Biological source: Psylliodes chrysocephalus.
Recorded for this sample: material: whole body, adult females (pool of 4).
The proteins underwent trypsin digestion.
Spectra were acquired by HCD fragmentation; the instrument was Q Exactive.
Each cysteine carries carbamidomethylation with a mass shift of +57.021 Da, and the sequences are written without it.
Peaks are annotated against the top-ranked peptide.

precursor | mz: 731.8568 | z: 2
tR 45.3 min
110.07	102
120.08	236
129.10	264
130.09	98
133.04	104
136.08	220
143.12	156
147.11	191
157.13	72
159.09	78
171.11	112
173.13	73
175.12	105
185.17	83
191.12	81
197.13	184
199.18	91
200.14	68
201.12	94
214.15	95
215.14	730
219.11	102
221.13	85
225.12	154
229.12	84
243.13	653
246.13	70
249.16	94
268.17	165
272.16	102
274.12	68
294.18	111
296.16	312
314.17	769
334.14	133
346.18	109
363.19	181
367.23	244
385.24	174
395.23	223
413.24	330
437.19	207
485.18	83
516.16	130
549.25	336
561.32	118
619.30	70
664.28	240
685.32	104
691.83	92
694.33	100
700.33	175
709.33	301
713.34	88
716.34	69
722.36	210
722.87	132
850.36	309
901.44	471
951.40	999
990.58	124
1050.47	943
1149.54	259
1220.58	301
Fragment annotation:
147.11  y1 +K
363.19  y3 +SE
549.25  y5 +GE
664.28  y6 +D
850.36  y7 +W
951.40  y8 +T
1050.47  y9 +V
1149.54  y10 +V
1220.58  y11 +A
243.13  b2 +EL
314.17  b3 +A
413.24  b4 +V
129.10  y1-H2O
130.09  y1-NH3
225.12  b2-H2O
296.16  b3-H2O
395.23  b4-H2O
215.14  a2
385.24  a4
143.12  int(AV-CO)
171.11  int(AV)
173.13  int(VT-CO)
201.12  int(VT)
159.09  W immonium
Shortlist:
#1 ELAVVTWDGESEK (prob. 99%)
Formula: C64H99N15O24
Calculated mass: 1461.6987 Da
Error: +0.2 ppm
Matched intensity: 60%
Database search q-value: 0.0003
Source protein: Regucalcin (PSYICH_LOCUS5830, A0A9P0G9P1)
Location: 104-116
Precursor neutral mass: 1461.699 Da
Stretches of unproven order: E1-L2, G9-E10, S11-E12